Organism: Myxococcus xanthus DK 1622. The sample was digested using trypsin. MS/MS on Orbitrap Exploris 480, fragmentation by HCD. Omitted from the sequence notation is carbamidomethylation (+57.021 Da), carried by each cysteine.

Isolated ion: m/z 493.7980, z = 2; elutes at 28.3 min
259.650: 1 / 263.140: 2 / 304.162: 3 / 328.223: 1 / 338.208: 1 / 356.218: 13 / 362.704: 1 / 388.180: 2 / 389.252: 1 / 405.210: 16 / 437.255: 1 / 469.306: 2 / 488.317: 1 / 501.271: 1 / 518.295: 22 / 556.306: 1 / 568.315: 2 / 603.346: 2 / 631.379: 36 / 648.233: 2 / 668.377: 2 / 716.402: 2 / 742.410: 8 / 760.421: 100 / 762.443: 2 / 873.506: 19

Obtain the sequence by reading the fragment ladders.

For precursor m/z 493.7980 and charge 2+: neutral mass 985.581 Da.

The y series is read from the C-terminus and starts from water plus a proton (19.018):
y2 304.162: +285.144 = a gap (could be E + R, or V + W, in either order)
y3 405.210: +101.048 = T
y4 518.295: +113.085 = L/I
y5 631.379: +113.084 = L/I
y6 760.421: +129.042 = E
y7 873.506: +113.085 = L/I
MH+ exceeds the last y ion by 113.08, corresponding to L/I

Reading the b ions from the N-terminus, with a proton (1.007) as the start:
b(n) 356.218: +355.211 = a stretch that the mass alone does not identify
b(n) 469.306: +113.088 = L/I

These singly charged ions give only part of the sequence: LLELLT[285.144]. Any L could be I.

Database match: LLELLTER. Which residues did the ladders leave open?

Gap 285.144 -> ER (285.144)
The peptide's calculated mass is 985.581 Da.

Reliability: firm, 99%
Peak assignments: 304.162 is y_2, 405.210 is y_3, 518.295 is y_4, 259.650 is y_4^2, 631.379 is y_5, 760.421 is y_6, 873.506 is y_7, 437.255 is y_7^2, 356.218 is b_3, 469.306 is b_4, 388.180 is y_3-17, 501.271 is y_4-17, 742.410 is y_6-18, 338.208 is b_3-18, 328.223 is a_3